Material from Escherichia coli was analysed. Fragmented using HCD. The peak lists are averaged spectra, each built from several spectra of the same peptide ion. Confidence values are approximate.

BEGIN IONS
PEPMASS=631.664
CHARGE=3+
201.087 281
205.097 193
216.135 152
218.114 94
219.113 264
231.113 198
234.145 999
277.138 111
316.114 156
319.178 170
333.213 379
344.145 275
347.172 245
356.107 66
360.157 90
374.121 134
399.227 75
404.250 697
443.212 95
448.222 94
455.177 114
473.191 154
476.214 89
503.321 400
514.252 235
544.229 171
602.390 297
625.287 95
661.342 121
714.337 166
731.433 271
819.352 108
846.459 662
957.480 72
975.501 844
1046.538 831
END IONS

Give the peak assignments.
internal AE (201.09) | internal GF (205.10) | y(2)-H2O (216.14) | internal FA (219.11) | y(2) (234.15) | internal AED (316.11) | y(3) (333.21) | internal DEV (344.15) | internal AGFA (347.17) | internal EDE-H2O (356.11) | internal EDE (374.12) | internal EVVA (399.23) | y(4) (404.25) | internal DEVV (443.21) | internal EDEV (473.19) | y(5) (503.32) | y(6) (602.39) | y(13)++ (661.34) | y(7) (731.43) | y(8) (846.46) | y(9)-H2O (957.48) | y(9) (975.50) | y(10) (1046.54)

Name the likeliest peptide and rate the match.
C[+57.0215]IVAKAGFAEDEVVAVSK
Certainty: almost certain
Lower-ranked matches: none

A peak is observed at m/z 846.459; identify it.
The peak at m/z 846.459 is the ion y(8), which here means the last 8 residues (DEVVAVSK), charge 1+.

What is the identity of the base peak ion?
The peak at m/z 234.145 comes from y(2), that is, the last 2 residues (SK), charge 1+.

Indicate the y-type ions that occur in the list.
y2, y3, y4, y5, y6, y7, y8, y9, y10 and y13.